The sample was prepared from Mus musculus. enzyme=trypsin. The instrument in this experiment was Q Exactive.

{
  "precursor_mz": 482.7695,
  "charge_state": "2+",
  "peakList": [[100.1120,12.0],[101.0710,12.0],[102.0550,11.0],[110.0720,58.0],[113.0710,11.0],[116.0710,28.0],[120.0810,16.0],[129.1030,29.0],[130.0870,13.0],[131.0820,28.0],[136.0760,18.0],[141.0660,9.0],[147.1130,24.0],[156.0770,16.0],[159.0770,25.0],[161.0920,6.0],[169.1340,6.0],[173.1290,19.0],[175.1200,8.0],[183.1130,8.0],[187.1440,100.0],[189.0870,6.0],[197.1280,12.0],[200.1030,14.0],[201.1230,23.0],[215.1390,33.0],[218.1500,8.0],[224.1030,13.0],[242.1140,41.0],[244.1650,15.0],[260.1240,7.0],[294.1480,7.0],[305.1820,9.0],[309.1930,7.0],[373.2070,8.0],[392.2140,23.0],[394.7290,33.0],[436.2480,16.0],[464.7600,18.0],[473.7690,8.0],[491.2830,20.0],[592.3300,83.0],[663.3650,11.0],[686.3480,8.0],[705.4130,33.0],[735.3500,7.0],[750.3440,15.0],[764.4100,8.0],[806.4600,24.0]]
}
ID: GTTLTVSSAK
Conf.: 50%
Other contenders: GTTITVSSAK - 50%
Marked peaks, taking the likeliest candidate: 187.1440 internal TL-28; 592.3300 y6; 242.1140 b3-18; 215.1390 internal TL; 394.7290 y8-18^2+; 705.4130 y7; 129.1030 y1-18; 131.0820 a2; 159.0770 b2; 147.1130 y1; 806.4600 y8; 201.1230 y2-17; 392.2140 y4; 491.2830 y5; 130.0870 y1-17; 197.1280 internal TL-18; 141.0660 b2-18; 305.1820 y3; 218.1500 y2; 373.2070 b4; 473.7690 parent-18^2+; 260.1240 b3